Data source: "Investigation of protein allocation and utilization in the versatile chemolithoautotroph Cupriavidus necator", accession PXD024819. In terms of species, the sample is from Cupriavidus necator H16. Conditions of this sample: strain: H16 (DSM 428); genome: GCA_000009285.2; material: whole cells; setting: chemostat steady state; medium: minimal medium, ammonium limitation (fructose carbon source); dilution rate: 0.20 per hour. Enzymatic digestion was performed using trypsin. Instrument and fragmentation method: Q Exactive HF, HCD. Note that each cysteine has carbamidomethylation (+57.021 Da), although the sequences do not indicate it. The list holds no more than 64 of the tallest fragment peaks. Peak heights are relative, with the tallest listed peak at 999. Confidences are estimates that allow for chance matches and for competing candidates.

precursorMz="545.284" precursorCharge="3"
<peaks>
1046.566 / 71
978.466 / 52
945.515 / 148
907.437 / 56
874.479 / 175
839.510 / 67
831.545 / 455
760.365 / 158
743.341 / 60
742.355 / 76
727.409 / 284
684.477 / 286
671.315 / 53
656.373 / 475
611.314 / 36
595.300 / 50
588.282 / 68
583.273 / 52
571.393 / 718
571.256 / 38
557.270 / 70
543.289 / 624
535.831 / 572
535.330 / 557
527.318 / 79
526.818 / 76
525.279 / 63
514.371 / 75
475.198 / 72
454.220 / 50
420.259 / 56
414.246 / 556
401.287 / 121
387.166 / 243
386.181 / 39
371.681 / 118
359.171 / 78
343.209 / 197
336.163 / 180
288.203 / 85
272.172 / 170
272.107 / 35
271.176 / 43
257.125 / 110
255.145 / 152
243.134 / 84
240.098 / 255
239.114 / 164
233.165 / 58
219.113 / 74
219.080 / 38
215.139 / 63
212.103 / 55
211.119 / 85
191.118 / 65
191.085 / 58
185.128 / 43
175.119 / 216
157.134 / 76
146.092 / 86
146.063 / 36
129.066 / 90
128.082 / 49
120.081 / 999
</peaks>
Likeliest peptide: MSAANITAFALEAAPR (99%)
Modifications: none
Molecular formula: C71H116N20O22S
Intensity explained: 52%
Bonds covered: 12 of 15
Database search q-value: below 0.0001
Observed mass: 1632.830 Da
Fragment matches: immonium F at 120.081 | y5 at 543.289 | y4 at 414.246 | y6 at 656.373 | y7 at 727.409 | y1 at 175.119 | y3 at 343.209 | y8 at 874.479 | y2 at 272.172 | b8 at 760.365 | y2-NH3 at 255.145 | y9 at 945.515 | int(AAN) at 257.125 | int(LE) at 243.134 | b8-H2O at 742.355 | int(AL-CO) at 157.134 | int(AF) at 219.113 | b5 at 475.198 | y10 at 1046.566 | b6 at 588.282 | int(AF-CO) at 191.118 | y5-H2O at 525.279 | int(IT) at 215.139 | b8-NH3 at 743.341 | a2 at 191.085 | b9 at 907.437 | b7-H2O at 671.315 | b10 at 978.466 | int(AL) at 185.128 | b6-NH3 at 571.256 | b2 at 219.080 | b3-H2O at 272.107